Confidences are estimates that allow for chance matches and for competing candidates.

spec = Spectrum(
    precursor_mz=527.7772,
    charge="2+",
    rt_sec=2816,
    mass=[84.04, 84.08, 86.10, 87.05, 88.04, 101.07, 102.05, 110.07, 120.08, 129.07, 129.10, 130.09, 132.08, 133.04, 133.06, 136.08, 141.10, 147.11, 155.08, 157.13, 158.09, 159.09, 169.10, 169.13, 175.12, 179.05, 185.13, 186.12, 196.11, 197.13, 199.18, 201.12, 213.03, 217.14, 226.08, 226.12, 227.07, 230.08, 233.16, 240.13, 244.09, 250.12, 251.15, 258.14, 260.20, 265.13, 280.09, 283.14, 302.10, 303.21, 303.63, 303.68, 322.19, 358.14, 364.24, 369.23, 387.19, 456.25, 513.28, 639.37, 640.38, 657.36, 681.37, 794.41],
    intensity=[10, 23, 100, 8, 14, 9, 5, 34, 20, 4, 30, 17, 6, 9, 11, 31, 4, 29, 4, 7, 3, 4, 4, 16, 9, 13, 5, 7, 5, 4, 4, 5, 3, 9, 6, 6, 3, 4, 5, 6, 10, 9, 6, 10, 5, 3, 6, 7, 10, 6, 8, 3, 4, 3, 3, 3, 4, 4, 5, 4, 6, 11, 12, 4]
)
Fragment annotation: 175.12 [y1] | 369.23 [y3] | 456.25 [y4] | 640.38 [y6] | 302.10 [b3] | 158.09 [y1-NH3] | 86.10 [imm(L/I)] | 88.04 [imm(D)]
Candidate: ADDILASPPR
How sure: 25%
Other possibilities: NK(+57.02)WFFQK (confidence 20%)
Precursor neutral mass: 1053.540 Da

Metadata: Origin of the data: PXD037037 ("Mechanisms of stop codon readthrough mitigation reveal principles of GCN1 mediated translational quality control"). Organisms in this study: Caenorhabditis elegans and Homo sapiens. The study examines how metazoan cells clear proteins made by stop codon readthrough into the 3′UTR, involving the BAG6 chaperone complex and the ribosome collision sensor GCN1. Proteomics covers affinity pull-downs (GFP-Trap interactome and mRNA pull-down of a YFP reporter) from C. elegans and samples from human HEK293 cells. The enzyme used for digestion was trypsin. Recorded with HCD fragmentation (instrument: Q Exactive HF).